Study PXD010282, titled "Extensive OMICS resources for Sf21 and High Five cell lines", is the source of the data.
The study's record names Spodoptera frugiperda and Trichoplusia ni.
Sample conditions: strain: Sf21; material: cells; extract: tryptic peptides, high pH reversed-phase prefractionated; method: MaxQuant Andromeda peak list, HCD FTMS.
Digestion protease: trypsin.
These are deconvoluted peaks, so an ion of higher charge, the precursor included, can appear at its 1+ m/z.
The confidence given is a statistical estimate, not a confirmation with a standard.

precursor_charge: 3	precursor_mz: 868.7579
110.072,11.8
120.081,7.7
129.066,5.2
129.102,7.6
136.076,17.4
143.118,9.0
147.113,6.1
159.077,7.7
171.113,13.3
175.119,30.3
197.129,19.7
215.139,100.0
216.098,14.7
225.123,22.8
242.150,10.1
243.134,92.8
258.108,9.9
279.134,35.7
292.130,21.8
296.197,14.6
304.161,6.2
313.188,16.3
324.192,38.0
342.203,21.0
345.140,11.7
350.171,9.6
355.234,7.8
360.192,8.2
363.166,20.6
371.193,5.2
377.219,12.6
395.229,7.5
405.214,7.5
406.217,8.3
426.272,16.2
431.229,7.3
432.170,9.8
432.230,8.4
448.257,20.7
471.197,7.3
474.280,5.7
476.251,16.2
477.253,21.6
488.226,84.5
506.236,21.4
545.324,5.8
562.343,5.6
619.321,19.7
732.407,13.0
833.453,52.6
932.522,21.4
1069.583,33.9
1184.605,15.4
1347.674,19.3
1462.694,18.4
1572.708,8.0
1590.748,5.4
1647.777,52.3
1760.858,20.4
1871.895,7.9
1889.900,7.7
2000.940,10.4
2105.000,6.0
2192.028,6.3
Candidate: ELVASSQELGQDYDHVTLLW[+15.9949]ER
Posterior probability: 90%
Other possibilities: none found
Modifications: oxidation on W20
Calculated mass: 2603.2504 Da
Mass error: +0.6 ppm
Backbone bonds with an ion: 19 of 21
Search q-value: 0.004
Neutral mass: 2603.252 Da
Residues whose order the peaks leave open: E1-L2, S6-Q7
Peak labels: {"110.072": "imm(H)", "136.076": "imm(Y)", "143.118": "internal-VA-CO", "159.077": "internal-AS", "171.113": "internal-VA", "175.119": "y1", "215.139": "a2", "216.098": "internal-SQ", "225.123": "b2-H2O", "243.134": "b2", "258.108": "internal-QE", "304.161": "y2", "324.192": "b3-H2O", "342.203": "b3", "345.140": "internal-SQE", "371.193": "internal-QEL", "395.229": "b4-H2O", "432.170": "internal-SSQE", "488.226": "y3-H2O", "506.236": "y3", "619.321": "y4", "732.407": "y5", "833.453": "y6", "932.522": "y7", "1069.583": "y8", "1184.605": "y9", "1347.674": "y10", "1462.694": "y11", "1590.748": "y12", "1647.777": "y13", "1760.858": "y14", "1871.895": "y15-H2O", "1889.900": "y15", "2000.940": "y16-NH3", "2105.000": "y17", "2192.028": "y18"}